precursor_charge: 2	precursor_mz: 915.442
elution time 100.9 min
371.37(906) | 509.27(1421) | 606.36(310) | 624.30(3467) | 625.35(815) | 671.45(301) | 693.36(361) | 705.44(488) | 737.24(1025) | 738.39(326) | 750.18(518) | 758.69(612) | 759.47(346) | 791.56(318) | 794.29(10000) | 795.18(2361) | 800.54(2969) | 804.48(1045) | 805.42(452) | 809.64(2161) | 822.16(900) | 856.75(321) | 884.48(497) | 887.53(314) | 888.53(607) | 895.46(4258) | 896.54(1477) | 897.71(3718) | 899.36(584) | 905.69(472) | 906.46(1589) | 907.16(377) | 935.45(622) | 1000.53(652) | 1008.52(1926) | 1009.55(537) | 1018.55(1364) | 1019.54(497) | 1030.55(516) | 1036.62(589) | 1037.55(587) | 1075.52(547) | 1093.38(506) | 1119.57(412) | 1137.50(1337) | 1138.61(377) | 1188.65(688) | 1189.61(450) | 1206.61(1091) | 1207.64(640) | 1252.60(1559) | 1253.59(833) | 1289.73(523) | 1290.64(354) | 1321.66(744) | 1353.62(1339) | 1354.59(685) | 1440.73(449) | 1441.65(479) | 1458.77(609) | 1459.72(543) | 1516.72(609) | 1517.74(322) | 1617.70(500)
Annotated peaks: 509.27 y4, 624.30 y5, 625.35 y5 isotope, 693.36 b6, 737.24 y6, 738.39 y6 isotope, 794.29 y7, 795.18 y7 isotope, 800.54 y14-H2O(2+), 804.48 b7-H2O, 805.42 b7-H2O isotope, 809.64 y14(2+), 895.46 y8, 896.54 y8 isotope, 906.46 p-H2O(2+), 935.45 b8, 1008.52 y9, 1009.55 y9 isotope, 1018.55 b9-H2O, 1036.62 b9, 1075.52 b10-H2O, 1119.57 y10-H2O, 1137.50 y10, 1138.61 y10 isotope, 1188.65 b11-H2O, 1206.61 b11, 1207.64 b11 isotope, 1252.60 y11, 1253.59 y11 isotope, 1321.66 b12, 1353.62 y12, 1354.59 y12 isotope, 1516.72 y13, 1517.74 y13 isotope, 1617.70 y14
First choice: VLTYTDELTGLDSTC[+71.0371]K [leaning, 70%]
Precursor neutral mass: 1828.869 Da

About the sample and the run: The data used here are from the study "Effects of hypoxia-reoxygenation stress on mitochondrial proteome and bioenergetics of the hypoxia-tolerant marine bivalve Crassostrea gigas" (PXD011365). Organism: Magallana gigas. Experimental condition: material: gill mitochondria; extract: phosphoprotein-enriched mitochondrial proteins. The proteins were cleaved with trypsin. For these spectra the fragmentation method was CID. Fragments were measured at unit resolution, so match them within 0.5 m/z.